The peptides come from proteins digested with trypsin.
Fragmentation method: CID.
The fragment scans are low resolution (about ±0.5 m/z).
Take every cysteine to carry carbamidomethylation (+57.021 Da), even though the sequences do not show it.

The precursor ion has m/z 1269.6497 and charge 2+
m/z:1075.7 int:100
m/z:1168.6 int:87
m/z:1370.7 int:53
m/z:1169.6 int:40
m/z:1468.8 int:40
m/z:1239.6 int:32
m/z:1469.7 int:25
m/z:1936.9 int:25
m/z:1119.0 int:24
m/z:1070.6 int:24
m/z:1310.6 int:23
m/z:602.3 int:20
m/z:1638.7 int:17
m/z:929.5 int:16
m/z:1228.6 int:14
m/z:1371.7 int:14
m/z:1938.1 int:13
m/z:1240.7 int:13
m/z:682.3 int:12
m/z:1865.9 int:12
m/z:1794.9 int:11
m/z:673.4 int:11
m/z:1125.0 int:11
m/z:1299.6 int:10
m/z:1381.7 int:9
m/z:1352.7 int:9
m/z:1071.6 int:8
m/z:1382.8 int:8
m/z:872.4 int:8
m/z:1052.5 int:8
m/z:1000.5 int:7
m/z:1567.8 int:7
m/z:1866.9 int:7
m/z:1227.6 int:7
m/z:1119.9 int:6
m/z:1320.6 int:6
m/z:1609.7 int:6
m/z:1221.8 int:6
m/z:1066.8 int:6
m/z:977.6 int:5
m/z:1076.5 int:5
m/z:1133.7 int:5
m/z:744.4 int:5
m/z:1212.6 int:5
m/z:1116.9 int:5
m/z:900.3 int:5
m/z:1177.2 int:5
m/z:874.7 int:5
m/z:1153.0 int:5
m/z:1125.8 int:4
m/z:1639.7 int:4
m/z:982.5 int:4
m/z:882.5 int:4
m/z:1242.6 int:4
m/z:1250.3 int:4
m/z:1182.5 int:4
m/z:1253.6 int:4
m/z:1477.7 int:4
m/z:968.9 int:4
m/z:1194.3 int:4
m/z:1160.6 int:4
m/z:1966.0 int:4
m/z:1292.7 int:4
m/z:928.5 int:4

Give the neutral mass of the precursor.
It is 2537.285 Da, since (m/z − 1.00728) × 2 gives that value.

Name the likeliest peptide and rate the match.
- FAAVPSGGGGVAVSAAAPAAGGAAAPAAESK | very strong

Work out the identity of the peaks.
602.3 → y6
673.4 → y7
682.3 → y17-H2O^2
872.4 → y10
882.5 → b11-H2O
900.3 → b11
929.5 → y11
982.5 → y12-H2O
1000.5 → y12
1052.5 → b13-H2O
1070.6 → b13
1071.6 → y13
1075.7 → y27^2
1125.0 → y28^2
1160.6 → y29^2
1168.6 → y14
1169.6 → y14 iso1
1228.6 → b15
1239.6 → y15
1240.7 → y15 iso1
1292.7 → y16-H2O
1299.6 → b16
1310.6 → y16
1352.7 → b17-H2O
1370.7 → b17
1371.7 → b17 iso1
1381.7 → y17
1382.8 → y17 iso1
1468.8 → y18
1469.7 → y18 iso1
1567.8 → y19
1609.7 → b20
1638.7 → y20
1639.7 → y20 iso1
1794.9 → y22 or b23
1865.9 → b24
1866.9 → b24 iso1
1936.9 → b25
1938.1 → b25 iso1
1966.0 → y25

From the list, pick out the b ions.
b11, b13, b15, b16, b17, b20, b24 and b25.

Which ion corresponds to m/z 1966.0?
For m/z 1966.0, the assignment is y25: the last 25 residues (GGGGVAVSAAAPAAGGAAAPAAESK), charge 1+.